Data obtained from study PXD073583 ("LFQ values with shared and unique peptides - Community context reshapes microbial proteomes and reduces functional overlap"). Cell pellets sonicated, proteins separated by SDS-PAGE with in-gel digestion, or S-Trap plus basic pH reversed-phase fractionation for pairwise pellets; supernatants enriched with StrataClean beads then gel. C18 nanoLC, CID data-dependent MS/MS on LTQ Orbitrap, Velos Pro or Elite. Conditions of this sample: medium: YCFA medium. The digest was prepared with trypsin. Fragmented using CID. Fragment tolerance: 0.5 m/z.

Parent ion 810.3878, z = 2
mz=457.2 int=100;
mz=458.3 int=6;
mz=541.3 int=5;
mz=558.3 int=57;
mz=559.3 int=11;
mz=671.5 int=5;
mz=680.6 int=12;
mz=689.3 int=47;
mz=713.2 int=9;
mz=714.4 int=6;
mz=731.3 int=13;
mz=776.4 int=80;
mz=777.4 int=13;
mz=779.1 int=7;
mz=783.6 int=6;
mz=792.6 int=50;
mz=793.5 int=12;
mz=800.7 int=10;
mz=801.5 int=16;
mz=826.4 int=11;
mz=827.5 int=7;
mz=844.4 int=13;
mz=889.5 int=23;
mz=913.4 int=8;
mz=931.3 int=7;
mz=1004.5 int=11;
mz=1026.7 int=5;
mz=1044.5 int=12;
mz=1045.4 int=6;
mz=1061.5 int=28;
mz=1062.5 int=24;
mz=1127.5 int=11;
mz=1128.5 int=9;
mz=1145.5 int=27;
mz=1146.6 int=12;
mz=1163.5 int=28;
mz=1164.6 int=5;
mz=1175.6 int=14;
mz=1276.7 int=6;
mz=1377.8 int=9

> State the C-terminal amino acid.
Arginine [R].

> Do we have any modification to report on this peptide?
The answer is no.

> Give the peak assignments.
457.2 = y4, 458.3 = y4 13C, 558.3 = y5, 559.3 = b5, 671.5 = y6-H2O, 689.3 = y6, 731.3 = b7, 776.4 = y7, 777.4 = y7 13C, 801.5 = precursor-H2O++, 826.4 = b8-H2O, 844.4 = b8, 889.5 = y8, 913.4 = b9-H2O, 931.3 = b9, 1004.5 = y9, 1044.5 = b10-H2O or y10-NH3, 1061.5 = y10, 1062.5 = b10, 1145.5 = b11-H2O, 1146.6 = b11-H2O 13C, 1163.5 = b11, 1164.6 = b11 13C, 1175.6 = y11, 1276.7 = y12, 1377.8 = y13

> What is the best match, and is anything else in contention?
IETTNGDISMTPGQR, 99%

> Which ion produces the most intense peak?
The annotation at m/z 457.2 is y4, which stands for the last 4 residues (PGQR), charge 1+.

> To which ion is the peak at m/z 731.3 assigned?
The peak at m/z 731.3 comes from b7, that is, the first 7 residues (IETTNGD), charge 1+.

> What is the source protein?
ATPase components of ABC transporters with duplicated ATPase domains (SAMN02745229_00952, A0A1M5W8L7, Butyrivibrio fibrisolvens), residues 51 to 65.

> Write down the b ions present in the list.
b5, b7, b8, b9, b10 and b11.